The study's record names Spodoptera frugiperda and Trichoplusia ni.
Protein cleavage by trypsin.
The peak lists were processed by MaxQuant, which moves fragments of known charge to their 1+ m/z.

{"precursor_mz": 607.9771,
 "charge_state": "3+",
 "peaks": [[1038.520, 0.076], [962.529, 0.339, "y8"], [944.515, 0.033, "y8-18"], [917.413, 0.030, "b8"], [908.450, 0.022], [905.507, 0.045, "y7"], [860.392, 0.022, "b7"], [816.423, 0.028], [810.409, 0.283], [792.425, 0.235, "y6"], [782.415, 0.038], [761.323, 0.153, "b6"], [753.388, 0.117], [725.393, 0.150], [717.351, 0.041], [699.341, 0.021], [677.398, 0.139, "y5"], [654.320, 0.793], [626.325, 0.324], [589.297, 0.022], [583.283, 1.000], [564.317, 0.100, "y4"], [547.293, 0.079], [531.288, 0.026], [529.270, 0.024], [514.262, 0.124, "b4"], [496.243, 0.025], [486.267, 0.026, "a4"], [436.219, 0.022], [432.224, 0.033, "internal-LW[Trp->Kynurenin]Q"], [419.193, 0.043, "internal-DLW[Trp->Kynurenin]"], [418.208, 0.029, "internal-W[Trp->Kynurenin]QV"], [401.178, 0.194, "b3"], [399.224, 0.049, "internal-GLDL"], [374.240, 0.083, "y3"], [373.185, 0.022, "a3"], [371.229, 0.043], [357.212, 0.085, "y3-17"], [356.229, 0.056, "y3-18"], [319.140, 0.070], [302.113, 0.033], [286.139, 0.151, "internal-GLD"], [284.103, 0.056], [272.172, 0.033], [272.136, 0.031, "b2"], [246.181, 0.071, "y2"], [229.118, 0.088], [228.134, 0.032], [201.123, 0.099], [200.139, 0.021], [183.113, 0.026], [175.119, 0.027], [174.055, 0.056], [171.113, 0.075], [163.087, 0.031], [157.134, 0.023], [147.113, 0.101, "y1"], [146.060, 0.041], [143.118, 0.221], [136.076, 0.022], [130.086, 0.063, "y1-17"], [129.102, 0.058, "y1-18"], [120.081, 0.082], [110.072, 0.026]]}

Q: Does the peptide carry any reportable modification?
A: Yes: carbamidomethylation on C5 and oxidation to kynurenine on W12.

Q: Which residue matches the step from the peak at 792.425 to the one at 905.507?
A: Observed 113.082, residue mass 113.084, matched to leucine or isoleucine (L/I).

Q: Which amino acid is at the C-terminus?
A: K = lysine.

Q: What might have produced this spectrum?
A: RDELC[Carbamidomethyl]SVGLDLW[Trp->Kynurenin]QVK (prob. 90%)